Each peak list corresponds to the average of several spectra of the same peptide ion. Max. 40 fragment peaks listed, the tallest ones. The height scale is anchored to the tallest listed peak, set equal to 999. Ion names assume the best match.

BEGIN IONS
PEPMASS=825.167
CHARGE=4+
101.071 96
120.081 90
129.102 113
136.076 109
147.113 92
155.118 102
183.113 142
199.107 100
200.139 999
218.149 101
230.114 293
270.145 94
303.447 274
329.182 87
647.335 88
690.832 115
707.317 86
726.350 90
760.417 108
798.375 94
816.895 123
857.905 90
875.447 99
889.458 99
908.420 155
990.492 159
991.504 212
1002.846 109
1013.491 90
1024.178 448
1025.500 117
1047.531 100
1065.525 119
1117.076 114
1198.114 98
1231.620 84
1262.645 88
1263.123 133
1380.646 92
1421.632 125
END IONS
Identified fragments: y1 +K at 147.113; y2 +A at 218.149; y6 at 647.335; y7 +L at 760.417; y8 +E at 889.458; y10 +GT at 1047.531; y22 2+ at 1198.114; y23 2+ +E at 1262.645; y28 3+ at 1024.178; b3 +NLT at 329.182; y1-H2O at 129.102; a2 at 200.139; Q immonium at 101.071; Y immonium at 136.076
ID: NLTSQMVEYGQVKRGELGIM[Oxidation]GTELNSDLAK
Reliability: fairly confident
Also possible: NLTSQM[Oxidation]VEYGQVKRGELGIMGTELNSDLAK, doubtful
The peaks do not settle the modification site.
Modified residues: oxidation on M20
Bond coverage: 10 of 29

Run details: The sample was prepared from Escherichia coli. Ion dissociation was performed by HCD.